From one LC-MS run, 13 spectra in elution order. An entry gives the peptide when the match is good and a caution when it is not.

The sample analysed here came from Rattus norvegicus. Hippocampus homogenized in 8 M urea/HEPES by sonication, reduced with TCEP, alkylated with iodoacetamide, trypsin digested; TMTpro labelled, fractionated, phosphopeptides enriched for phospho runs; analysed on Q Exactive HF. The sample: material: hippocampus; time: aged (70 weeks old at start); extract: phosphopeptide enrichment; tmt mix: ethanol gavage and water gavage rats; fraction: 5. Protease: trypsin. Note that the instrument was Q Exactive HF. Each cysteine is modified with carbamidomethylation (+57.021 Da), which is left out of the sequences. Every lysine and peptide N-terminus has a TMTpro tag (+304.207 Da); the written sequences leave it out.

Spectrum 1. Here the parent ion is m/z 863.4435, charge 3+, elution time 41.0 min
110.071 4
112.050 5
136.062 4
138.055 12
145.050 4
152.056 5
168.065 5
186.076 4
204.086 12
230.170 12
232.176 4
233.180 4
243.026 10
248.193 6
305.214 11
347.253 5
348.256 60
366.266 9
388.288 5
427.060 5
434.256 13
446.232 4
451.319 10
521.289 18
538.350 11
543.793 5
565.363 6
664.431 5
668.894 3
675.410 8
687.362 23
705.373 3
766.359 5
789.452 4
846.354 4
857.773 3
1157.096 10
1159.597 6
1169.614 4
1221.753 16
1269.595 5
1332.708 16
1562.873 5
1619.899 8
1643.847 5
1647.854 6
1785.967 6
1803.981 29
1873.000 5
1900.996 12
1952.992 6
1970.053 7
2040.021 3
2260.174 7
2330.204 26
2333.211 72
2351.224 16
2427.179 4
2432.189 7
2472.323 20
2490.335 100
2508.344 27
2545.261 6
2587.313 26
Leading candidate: ESPSPS(+79.97)GPEDKNHSK
Probability: 0.60
Lower-ranked matches: ESPS(+79.97)PSGPEDKNHSK, probability 0.40
Same sequence; the site is what is uncertain.
Fragment assignments, assuming the first: b4-H2O at 687.362, b2 at 521.289, y5 at 1221.753, b1 at 434.256, y2 at 538.350, intact tag at 305.214, y1 at 451.319, y3 at 675.410, y9 at 1619.899, y13-H3PO4 at 1970.053, y11-H3PO4 at 1785.967, b13-H3PO4 at 1952.992, b10-H3PO4 at 1269.595, y8 at 1562.873, y12-H3PO4 at 1873.000, y4 at 789.452, H immonium at 110.071, b4 at 705.373, precursor-NH3^3 at 857.773, b14-H3PO4 at 2040.021, y6^2 at 668.894

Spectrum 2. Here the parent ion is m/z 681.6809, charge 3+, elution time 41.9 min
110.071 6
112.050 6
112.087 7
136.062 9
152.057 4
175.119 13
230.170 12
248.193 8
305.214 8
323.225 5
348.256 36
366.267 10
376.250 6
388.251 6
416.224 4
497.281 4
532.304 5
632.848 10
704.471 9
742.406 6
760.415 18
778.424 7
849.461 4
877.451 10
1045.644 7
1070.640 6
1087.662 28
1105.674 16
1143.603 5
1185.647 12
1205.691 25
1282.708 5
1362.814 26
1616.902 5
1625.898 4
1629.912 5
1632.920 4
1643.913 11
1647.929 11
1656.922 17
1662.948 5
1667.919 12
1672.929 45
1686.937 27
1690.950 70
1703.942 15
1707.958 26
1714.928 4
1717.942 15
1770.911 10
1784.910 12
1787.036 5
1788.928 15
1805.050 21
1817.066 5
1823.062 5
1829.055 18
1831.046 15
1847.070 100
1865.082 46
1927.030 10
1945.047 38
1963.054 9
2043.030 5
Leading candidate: AS(+79.97)SLDTRGS(+79.97)PKR
Probability: 0.30
Lower-ranked matches: ASS(+79.97)LDTRGS(+79.97)PKR, probability 0.25; AS(+79.97)SLDT(+79.97)RGSPKR, probability 0.20; ASS(+79.97)LDT(+79.97)RGSPKR, probability 0.15
Same sequence; the site is what is uncertain.
Fragment assignments, assuming the first: a1 at 348.256, y7-H3PO4 at 1087.662, b5-H3PO4 at 760.415, y1 at 175.119, y7 at 1185.647, b11-H3PO4 at 1770.911, y3 at 704.471, intact tag at 305.214, R-NH3 immonium at 112.087, b1 at 376.250, precursor at 2043.030, b3-H3PO4 at 532.304

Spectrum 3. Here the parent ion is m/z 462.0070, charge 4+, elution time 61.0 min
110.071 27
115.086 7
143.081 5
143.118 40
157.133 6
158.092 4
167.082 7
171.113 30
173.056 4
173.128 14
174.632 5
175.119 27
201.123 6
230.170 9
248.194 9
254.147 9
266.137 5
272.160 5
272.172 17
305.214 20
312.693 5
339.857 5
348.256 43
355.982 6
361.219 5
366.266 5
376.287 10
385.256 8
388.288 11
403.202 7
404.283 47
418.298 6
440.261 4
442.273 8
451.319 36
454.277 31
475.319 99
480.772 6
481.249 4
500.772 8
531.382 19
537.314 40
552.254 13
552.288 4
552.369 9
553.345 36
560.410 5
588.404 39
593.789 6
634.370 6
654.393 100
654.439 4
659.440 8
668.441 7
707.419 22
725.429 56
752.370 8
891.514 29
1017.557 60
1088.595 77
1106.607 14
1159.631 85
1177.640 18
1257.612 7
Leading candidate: VALAAGS(+79.97)PTRPPPAR
Probability: 0.98
Theoretical neutral mass: 1843.9994 Da; Cleavages seen: 8 of 14
Fragment assignments: b11-H3PO4^2 at 654.393, b2 at 475.319, y12-H3PO4 at 1159.631, y11-H3PO4 at 1088.595, y10-H3PO4 at 1017.557, b1 at 404.283, y5 at 537.314, b3 at 588.404, y8 at 891.514, y1 at 175.119, intact tag at 305.214, a1 at 376.287, b4 at 659.440, y12 at 1257.612, int. AA-CO at 115.086, y9-H3PO4^2 at 480.772, y11^2 at 593.789, a3 at 560.410, int. AA at 143.081, y1-NH3 at 158.092, y14^3 at 481.249, y4 at 440.261

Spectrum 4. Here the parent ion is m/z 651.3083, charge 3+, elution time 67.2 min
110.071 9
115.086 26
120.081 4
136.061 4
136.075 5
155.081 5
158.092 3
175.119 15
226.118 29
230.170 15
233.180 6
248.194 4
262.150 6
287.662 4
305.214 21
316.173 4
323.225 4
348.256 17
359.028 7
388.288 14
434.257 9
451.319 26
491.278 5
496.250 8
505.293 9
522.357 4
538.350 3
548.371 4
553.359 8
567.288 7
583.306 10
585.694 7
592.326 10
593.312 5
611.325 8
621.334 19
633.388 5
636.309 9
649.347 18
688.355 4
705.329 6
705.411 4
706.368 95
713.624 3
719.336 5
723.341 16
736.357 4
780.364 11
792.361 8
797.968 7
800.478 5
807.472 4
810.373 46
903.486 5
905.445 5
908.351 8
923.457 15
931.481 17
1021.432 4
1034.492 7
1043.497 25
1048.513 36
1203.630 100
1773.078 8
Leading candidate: EASGGPQLSSS(+79.97)ASFSR
Probability: 0.85
Lower-ranked matches: EASGGPQLSS(+79.97)SASFSR, probability 0.10
Same sequence; the site is what is uncertain.
Theoretical neutral mass: 1950.9009 Da; Cleavages seen: 11 of 15
Fragment assignments, assuming the first: b5 at 706.368, y8-H3PO4 at 810.373, intact tag at 305.214, b4 at 649.347, b7 at 931.481, y7-H3PO4 at 723.341, y1 at 175.119, y9-H3PO4 at 923.457, b3 at 592.326, y6-H3PO4 at 636.309, b2 at 505.293, b1 at 434.257, y8 at 908.351, y4 at 496.250, y5 at 567.288, y2 at 262.150, a7 at 903.486, b5-H2O at 688.355, y9 at 1021.432, F immonium at 120.081, y1-NH3 at 158.092

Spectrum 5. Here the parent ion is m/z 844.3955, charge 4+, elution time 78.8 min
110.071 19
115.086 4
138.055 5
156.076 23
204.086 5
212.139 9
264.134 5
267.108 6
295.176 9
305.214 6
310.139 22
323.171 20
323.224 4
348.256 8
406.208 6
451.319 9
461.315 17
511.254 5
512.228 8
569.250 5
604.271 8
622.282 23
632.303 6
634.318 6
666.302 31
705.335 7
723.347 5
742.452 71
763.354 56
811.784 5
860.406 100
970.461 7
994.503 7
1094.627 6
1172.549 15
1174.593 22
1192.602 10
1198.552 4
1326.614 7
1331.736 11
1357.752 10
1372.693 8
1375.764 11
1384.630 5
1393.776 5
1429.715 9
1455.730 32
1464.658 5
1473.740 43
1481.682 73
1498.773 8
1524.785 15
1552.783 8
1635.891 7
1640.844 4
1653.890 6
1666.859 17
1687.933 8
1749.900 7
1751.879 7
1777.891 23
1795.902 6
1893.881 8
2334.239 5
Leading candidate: RPTT(+79.97)PGPTPTT(+79.97)PPQPPDPSQPPPGPMQH
Probability: 0.45
Lower-ranked matches: RPTT(+79.97)PGPTPT(+79.97)TPPQPPDPSQPPPGPMQH, probability 0.35; RPT(+79.97)TPGPTPTT(+79.97)PPQPPDPSQPPPGPMQH, probability 0.10; RPT(+79.97)TPGPTPT(+79.97)TPPQPPDPSQPPPGPMQH, probability 0.05
Same sequence; the site is what is uncertain.
Fragment assignments, assuming the first: y8 at 860.406, y14 at 1481.682, b4-H3PO4 at 742.452, y7 at 763.354, b11-H3PO4 at 1473.740, y6 at 666.302, y1 at 156.076, int. PPDPSQ at 622.282, b8-H2O at 1174.593, int. PPD at 310.139, int. PPQ at 323.171, H immonium at 110.071, b1 at 461.315, y11 at 1172.549, b8 at 1192.602, b10-H2O at 1372.693, b14 at 1893.881, y4 at 512.228, b6 at 994.503, b8-H3PO4 at 1094.627, y2-NH3 at 267.108, int. PPQPPD at 632.303, intact tag at 305.214, b14-H3PO4 at 1795.902, y5 at 569.250, y14-NH3 at 1464.658, y13 at 1384.630

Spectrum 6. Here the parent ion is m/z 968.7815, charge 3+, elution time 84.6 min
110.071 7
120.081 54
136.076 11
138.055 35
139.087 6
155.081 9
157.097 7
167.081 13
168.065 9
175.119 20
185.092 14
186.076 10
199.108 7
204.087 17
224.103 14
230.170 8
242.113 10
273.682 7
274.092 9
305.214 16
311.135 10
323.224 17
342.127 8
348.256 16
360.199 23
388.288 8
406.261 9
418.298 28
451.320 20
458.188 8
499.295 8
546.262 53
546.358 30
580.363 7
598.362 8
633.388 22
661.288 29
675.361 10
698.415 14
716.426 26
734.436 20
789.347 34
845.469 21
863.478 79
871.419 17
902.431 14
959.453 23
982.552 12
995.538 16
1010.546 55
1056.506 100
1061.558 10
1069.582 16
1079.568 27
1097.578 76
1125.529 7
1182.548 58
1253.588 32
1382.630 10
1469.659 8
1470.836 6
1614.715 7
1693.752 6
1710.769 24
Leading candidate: LQSTEFSPS(+79.97)GSEAGSPGLQNGEGQR
Probability: 0.50
Lower-ranked matches: LQSTEFSPSGS(+79.97)EAGSPGLQNGEGQR, probability 0.20; LQSTEFS(+79.97)PSGSEAGSPGLQNGEGQR, probability 0.10; LQSTEFSPSGSEAGS(+79.97)PGLQNGEGQR, probability 0.05
Same sequence; the site is what is uncertain.
Fragment assignments, assuming the first: b5 at 863.478, b7 at 1097.578, y12-NH3 at 1182.548, b6 at 1010.546, F immonium at 120.081, y5 at 546.262, y13-NH3 at 1253.588, b2 at 546.358, b1 at 418.298, b7-H2O at 1079.568, b4-H2O at 716.426, y3 at 360.199, b3 at 633.388, b5-H2O at 845.469, b4 at 734.436, y1 at 175.119, a7 at 1069.582, intact tag at 305.214, int. SP at 185.092, int. GSP-H2O at 224.103, int. SP-H2O at 167.081, a6 at 982.552, int. GSP at 242.113, y14-NH3 at 1382.630, int. PG at 155.081, y15-NH3 at 1469.659, y11-NH3 at 1125.529, int. SP-CO at 157.097

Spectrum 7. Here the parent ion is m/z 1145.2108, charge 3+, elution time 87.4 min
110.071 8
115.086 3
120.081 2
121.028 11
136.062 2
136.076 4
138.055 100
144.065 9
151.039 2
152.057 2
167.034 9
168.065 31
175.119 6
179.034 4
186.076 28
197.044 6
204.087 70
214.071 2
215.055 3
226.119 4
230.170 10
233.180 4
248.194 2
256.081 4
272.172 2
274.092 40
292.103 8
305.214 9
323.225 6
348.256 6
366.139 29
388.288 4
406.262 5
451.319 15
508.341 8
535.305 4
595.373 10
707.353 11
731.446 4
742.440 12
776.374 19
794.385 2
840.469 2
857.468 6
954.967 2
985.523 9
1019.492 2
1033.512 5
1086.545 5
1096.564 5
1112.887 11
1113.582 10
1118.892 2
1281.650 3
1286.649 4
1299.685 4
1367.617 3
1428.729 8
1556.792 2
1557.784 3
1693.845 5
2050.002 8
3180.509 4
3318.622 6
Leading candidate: TEGDSPAAALS(+79.97)PQMHQESVQQDFSGK
Probability: 0.95
Theoretical neutral mass: 3432.6154 Da; Cleavages seen: 17 of 25
Fragment assignments: b5-H2O at 776.374, y1 at 451.319, y4 at 742.440, b4 at 707.353, y3 at 595.373, y7 at 1113.582, intact tag at 305.214, y6 at 985.523, y2 at 508.341, y15 at 2050.002, y10 at 1428.729, H immonium at 110.071, y5 at 857.468, b9-H2O at 1086.545, b1 at 406.262, b8 at 1033.512, y7-NH3 at 1096.564, y12 at 1693.845, y9 at 1299.685, b2 at 535.305, b11-H3PO4 at 1286.649, y11 M+1 at 1557.784, b5 at 794.385, y11 at 1556.792, F immonium at 120.081

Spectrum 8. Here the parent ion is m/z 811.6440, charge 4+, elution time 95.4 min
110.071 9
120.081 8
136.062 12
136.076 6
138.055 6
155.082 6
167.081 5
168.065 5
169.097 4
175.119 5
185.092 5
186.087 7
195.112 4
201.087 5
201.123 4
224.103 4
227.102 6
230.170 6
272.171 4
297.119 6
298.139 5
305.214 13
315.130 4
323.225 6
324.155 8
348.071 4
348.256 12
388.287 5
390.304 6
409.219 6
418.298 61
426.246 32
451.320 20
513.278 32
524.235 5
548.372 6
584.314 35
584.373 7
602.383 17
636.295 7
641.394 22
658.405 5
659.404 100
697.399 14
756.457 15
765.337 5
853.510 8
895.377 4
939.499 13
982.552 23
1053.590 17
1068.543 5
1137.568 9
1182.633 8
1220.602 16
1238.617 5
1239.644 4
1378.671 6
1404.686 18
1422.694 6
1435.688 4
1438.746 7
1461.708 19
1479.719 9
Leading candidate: LPSGPPEAEGQADLGPSTS(+79.97)EQNLASPGPR
Probability: 0.90
Lower-ranked matches: LPSGPPEAEGQADLGPST(+79.97)SEQNLASPGPR, probability 0.05
Same sequence; the site is what is uncertain.
Theoretical neutral mass: 3242.5417 Da; Cleavages seen: 18 of 28
Fragment assignments, assuming the first: b4 at 659.404, b1 at 418.298, y6 at 584.314, y4 at 426.246, y5 at 513.278, b7 at 982.552, b4-H2O at 641.394, b8 at 1053.590, b3 at 602.383, b5 at 756.457, y7 at 697.399, intact tag at 305.214, y9 at 939.499, y15-H3PO4 at 1479.719, y11-H3PO4 at 1137.568, b9 at 1182.633, b6 at 853.510, int. PPE at 324.155, int. GQ at 186.087, b12 at 1438.746, b3-H2O at 584.373, int. PE at 227.102, int. EGQ-H2O at 297.119, a1 at 390.304, y14-H3PO4 at 1422.694, y4-NH3 at 409.219, int. GP at 155.082, int. PEA at 298.139, y1 at 175.119, int. PPEAE at 524.235, y10 at 1068.543, int. PS at 185.092, int. PS-H2O at 167.081, int. EA at 201.087, y12-H3PO4 at 1238.617, y2 at 272.171, int. PP at 195.112, int. EGQ at 315.130, b10 at 1239.644

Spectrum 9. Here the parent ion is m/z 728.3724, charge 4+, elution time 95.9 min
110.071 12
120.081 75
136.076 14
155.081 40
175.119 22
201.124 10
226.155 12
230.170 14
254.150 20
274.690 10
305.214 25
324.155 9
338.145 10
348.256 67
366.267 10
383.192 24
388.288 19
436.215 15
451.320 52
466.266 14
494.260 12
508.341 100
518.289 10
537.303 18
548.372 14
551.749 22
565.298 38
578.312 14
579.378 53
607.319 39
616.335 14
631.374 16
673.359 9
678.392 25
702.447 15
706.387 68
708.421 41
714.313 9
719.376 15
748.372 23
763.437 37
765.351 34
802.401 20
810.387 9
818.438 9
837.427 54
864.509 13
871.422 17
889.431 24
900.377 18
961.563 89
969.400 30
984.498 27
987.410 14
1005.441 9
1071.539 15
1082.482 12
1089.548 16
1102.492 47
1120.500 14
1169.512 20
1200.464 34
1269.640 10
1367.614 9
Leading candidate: S(+79.97)QGGGESISPTPPEGLAPGVEAGK
Probability: 0.99
Theoretical neutral mass: 2909.4669 Da; Cleavages seen: 10 of 23
Fragment assignments: y2 at 508.341, y7 at 961.563, y12-NH3^2 at 706.387, y3 at 579.378, y1 at 451.320, y4 at 708.421, int. PG at 155.081, int. PPEGLA at 565.298, y13^2 at 763.437, b7-H2O at 969.400, intact tag at 305.214, int. SPTP at 383.192, b7-H3PO4 at 889.431, b9-H2O at 1169.512, b6-H3PO4 at 802.401, int. PGV at 254.150, b6 at 900.377, b9-H3PO4 at 1089.548, b4-H3PO4 at 616.335, b7 at 987.410, y6 at 864.509, b8-H2O at 1082.482, int. PPEGL at 494.260, int. SI at 201.124, int. PPE at 324.155, b4 at 714.313, b5-H3PO4 at 673.359, b11-H2O at 1367.614

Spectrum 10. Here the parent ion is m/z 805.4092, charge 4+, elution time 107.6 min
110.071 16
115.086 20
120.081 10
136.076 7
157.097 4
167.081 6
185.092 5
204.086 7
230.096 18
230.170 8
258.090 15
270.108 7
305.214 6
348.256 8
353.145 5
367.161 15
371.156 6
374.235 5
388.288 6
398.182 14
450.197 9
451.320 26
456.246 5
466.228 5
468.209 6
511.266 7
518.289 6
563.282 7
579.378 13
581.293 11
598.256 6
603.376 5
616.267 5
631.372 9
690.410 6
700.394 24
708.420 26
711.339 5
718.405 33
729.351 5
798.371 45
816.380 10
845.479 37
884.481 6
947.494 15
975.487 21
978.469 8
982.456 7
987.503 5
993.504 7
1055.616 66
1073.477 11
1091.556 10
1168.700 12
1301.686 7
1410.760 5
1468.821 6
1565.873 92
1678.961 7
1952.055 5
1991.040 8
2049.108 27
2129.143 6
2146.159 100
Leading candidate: S(+79.97)GSLSPCPPGDTLPWNLPLHEQK
Probability: 0.98
Theoretical neutral mass: 3217.6128 Da; Cleavages seen: 15 of 22
Fragment assignments: y16 at 2146.159, y10 at 1565.873, y6 at 1055.616, b5-H2O at 798.371, y4 at 845.479, b5-H3PO4 at 718.405, y15 at 2049.108, y1 at 451.320, y3 at 708.420, b7-H3PO4 at 975.487, int. PC-CO at 230.096, H immonium at 110.071, int. PC at 258.090, int. PPGD at 367.161, int. PWN at 398.182, y2 at 579.378, y7 at 1168.700, int. PPGDTL at 581.293, b5 at 816.380, b4-H3PO4 at 631.372, y11 at 1678.961, int. LPWN at 511.266, int. PGD at 270.108, y9 at 1468.821, y16-NH3 at 2129.143, b3-H2O at 598.256, intact tag at 305.214, int. PPGDT at 468.209, int. SP-H2O at 167.081, y3-H2O at 690.410, int. PGDT at 371.156, b3-H3PO4 at 518.289, b4 at 729.351, y14 at 1952.055, b3 at 616.267, int. SP at 185.092, b4-H2O at 711.339, int. SP-CO at 157.097

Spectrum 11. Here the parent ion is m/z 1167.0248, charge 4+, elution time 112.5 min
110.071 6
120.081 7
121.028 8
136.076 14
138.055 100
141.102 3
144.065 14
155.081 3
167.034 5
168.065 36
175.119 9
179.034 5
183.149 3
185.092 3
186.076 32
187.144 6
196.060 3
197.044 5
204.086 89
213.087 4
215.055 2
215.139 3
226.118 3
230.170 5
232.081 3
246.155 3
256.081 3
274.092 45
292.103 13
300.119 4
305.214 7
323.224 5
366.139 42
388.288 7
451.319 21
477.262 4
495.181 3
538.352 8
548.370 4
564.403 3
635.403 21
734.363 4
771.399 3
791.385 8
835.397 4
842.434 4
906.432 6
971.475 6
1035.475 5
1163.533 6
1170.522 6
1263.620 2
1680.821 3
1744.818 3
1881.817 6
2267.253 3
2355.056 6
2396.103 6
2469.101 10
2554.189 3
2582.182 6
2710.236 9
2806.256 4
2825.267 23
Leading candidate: GDEGAGYTDGYGDYRPLFDNLQDPDSVS(+79.97)LQEAEM(+15.99)EALAR
Probability: 0.50
Lower-ranked matches: GDEGAGYTDGYGDYRPLFDNLQDPDS(+79.97)VSLQEAEM(+15.99)EALAR, probability 0.35
Same sequence; the site is what is uncertain.
Fragment assignments, assuming the first: Y immonium at 136.076, y1 at 175.119, b6 at 791.385, intact tag at 305.214, F immonium at 120.081, y9-CH4SO at 971.475, y10 at 1163.533, b15 at 1881.817, y8 at 906.432, b9 at 1170.522, y9 at 1035.475, y8-CH4SO at 842.434, y7 at 835.397, b23-H2O at 2806.256, b2 at 477.262, b5 at 734.363, y2 at 246.155, y7-CH4SO at 771.399

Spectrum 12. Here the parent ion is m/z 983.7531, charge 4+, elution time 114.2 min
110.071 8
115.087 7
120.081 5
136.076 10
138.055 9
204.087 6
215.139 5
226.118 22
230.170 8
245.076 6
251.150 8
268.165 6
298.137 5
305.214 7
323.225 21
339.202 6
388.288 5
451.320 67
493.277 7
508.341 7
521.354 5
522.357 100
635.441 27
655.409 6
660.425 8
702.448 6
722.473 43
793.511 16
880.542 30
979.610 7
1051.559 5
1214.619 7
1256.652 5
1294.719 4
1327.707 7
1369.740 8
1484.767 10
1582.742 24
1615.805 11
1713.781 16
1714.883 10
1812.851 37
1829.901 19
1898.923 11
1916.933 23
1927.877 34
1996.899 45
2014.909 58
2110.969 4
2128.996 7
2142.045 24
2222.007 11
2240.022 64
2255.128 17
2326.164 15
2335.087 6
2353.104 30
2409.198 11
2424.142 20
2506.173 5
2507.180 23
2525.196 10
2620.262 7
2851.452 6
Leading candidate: HLSNVS(+79.97)STGSIDMVDSPQLATLADEVSASLAK
Probability: 0.25
Lower-ranked matches: HLSNVSS(+79.97)TGSIDMVDSPQLATLADEVSASLAK, probability 0.25; HLSNVSSTGS(+79.97)IDMVDSPQLATLADEVSASLAK, probability 0.25; HLS(+79.97)NVSSTGSIDMVDSPQLATLADEVSASLAK, probability 0.15
Same sequence; the site is what is uncertain.
Fragment assignments, assuming the first: y2 at 522.357, y1 at 451.320, b18 at 2240.022, b16 at 2014.909, b16-H2O at 1996.899, y4 at 722.473, b14 at 1812.851, b15 at 1927.877, b19 at 2353.104, y6 at 880.542, y3 at 635.441, b18-H3PO4 at 2142.045, b12 at 1582.742, b16-H3PO4 at 1916.933, b21-H2O at 2507.180, int. PQ at 226.118, b20 at 2424.142, b15-H3PO4 at 1829.901, b19-H3PO4 at 2255.128, b13 at 1713.781, y5 at 793.511, b20-H3PO4 at 2326.164, b13-H3PO4 at 1615.805, b18-H2O at 2222.007, b12-H3PO4 at 1484.767, b14-H3PO4 at 1714.883, b21 at 2525.196, H immonium at 110.071, b11-H3PO4 at 1369.740, intact tag at 305.214, y7 at 979.610, b22-H2O at 2620.262, int. PQL at 339.202, int. DE at 245.076, b19-H2O at 2335.087, y18-H2O^2 at 1051.559, b10-H3PO4 at 1256.652, int. TL at 215.139, y10 at 1294.719

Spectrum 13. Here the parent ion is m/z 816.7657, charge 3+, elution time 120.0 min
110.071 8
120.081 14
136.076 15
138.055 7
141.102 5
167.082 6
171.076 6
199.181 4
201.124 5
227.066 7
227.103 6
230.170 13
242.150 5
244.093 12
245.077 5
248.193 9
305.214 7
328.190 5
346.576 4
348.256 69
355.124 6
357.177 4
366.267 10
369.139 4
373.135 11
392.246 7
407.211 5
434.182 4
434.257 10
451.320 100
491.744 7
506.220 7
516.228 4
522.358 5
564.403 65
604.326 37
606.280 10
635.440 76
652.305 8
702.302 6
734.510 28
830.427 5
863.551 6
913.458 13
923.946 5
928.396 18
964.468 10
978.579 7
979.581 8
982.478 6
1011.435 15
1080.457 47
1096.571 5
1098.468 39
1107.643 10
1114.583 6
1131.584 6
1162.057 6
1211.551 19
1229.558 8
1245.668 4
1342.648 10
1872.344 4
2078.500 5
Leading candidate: ETS(+79.97)PETSLIQDEVALK
Probability: 0.75
Lower-ranked matches: ET(+79.97)SPETSLIQDEVALK, probability 0.20
Same sequence; the site is what is uncertain.
Fragment assignments, assuming the first: y1 at 451.320, y3 at 635.440, y2 at 564.403, b7-H2O at 1098.468, b3-H3PO4 at 604.326, y4 at 734.510, b8-H2O at 1211.551, b5 at 928.396, b6-H2O at 1011.435, int. QD at 244.093, int. QDE at 373.135, b1 at 434.257, b9 at 1342.648, y6 M+1 at 979.581, b8 at 1229.558, y6 at 978.579, int. DE-H2O at 227.066, intact tag at 305.214, b3 at 702.302, y5 at 863.551, int. QDE-H2O at 355.124, int. PE at 227.103, b8-H3PO4 at 1131.584, int. SL at 201.124, int. DE at 245.077, int. IQ at 242.150, b5-H3PO4 at 830.427, int. IQD at 357.177